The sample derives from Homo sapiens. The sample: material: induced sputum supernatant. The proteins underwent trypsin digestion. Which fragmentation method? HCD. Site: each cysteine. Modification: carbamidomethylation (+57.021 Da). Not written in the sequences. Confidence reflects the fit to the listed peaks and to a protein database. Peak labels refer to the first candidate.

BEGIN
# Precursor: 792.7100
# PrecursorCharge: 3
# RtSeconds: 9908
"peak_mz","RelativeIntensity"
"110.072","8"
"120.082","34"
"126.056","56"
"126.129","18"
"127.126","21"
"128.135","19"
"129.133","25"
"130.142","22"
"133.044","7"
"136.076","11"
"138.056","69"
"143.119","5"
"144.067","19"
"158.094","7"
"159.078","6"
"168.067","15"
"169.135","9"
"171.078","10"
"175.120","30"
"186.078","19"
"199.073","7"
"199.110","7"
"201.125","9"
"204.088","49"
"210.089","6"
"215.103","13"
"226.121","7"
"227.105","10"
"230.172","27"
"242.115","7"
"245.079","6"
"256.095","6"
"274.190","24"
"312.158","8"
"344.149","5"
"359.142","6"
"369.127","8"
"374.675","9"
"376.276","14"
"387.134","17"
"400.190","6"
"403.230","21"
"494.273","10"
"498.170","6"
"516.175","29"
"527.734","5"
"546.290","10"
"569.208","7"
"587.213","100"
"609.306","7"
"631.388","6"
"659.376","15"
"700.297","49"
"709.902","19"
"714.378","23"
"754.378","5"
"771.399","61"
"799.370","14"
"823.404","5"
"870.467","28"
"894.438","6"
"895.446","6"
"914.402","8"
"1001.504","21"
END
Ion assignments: 175.120: y1 +R; 274.190: y2 +V; 403.230: y3 +E; 714.378: y6 +PVD; 771.399: y7 +G; 870.467: y8 +V; 1001.504: y9 +M; 158.094: y1-NH3; 754.378: y7-NH3; 144.067: a1; 312.158: internal-PVD; 133.044: immonium C(cam)
Best match: (+42.01)-EGCEAIVDTGTSLMVGPVDEVR
Estimated probability: 90%
Not ruled out: none
Precursor mass error: +4.1 ppm | Intensity explained: 23% | Taxon: Homo sapiens | Neutral mass: 2375.108 Da